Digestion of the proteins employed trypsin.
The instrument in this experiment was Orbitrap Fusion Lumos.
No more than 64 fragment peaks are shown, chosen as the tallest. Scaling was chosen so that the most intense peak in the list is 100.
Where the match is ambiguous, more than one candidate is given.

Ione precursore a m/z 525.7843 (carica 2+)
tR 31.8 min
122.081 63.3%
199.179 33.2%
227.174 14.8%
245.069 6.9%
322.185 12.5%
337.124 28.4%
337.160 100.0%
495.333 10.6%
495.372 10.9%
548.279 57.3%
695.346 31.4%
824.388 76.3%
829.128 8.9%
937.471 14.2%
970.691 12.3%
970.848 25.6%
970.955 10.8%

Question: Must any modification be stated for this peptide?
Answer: The answer is no.

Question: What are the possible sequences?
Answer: LLEFPEFR (prob. 0.99)

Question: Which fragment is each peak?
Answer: 824.39: y6; 548.28: y4; 199.18: a2; 695.35: y5; 227.17: b2; 937.47: y7; 322.19: y2

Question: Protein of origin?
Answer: CHY zinc finger domain-containing protein (SS50377_18609, V6LDM5), residues 396 to 403.

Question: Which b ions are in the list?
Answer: b2.

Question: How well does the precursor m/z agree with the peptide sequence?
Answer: Theoretical m/z 525.7846; mass error -0.5 ppm.